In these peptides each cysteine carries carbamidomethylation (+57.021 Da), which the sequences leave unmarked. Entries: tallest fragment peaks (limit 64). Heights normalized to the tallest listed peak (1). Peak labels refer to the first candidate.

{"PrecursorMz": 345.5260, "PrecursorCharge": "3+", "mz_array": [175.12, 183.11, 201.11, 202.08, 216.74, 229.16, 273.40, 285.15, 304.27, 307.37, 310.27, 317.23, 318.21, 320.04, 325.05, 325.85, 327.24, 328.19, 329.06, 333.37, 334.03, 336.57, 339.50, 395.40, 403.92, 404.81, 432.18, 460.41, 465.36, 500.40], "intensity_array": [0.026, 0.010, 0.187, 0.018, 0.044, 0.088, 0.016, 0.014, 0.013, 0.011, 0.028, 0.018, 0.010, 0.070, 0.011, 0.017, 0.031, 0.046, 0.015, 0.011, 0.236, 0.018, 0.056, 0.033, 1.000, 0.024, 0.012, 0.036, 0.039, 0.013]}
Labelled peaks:
| m/z | ion |
|---|---|
| 175.12 | y1 |
| 216.74 | y3²⁺ |
| 403.92 | y6²⁺ |
| 460.41 | y7²⁺ |
| 229.16 | b2 |
| 201.11 | a2 |
Suggested sequence: DLNFIKER (90%)
Elemental formula: C46H75N13O14
Calculated monoisotopic mass: 1033.5556 Da
Precursor error: +0.5 ppm
Intensity explained: 64%
Observed mass: 1033.556 Da

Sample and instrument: The sample under study is from Magallana gigas. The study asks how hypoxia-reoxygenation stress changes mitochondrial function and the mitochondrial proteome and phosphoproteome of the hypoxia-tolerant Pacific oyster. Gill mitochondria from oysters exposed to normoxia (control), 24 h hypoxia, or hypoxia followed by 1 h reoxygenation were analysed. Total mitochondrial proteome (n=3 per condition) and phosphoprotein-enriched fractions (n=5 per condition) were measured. Sample details: material: gill mitochondria; extract: phosphoprotein-enriched mitochondrial proteins. Enzyme: trypsin. Fragments were measured at unit resolution, so match them within 0.5 m/z.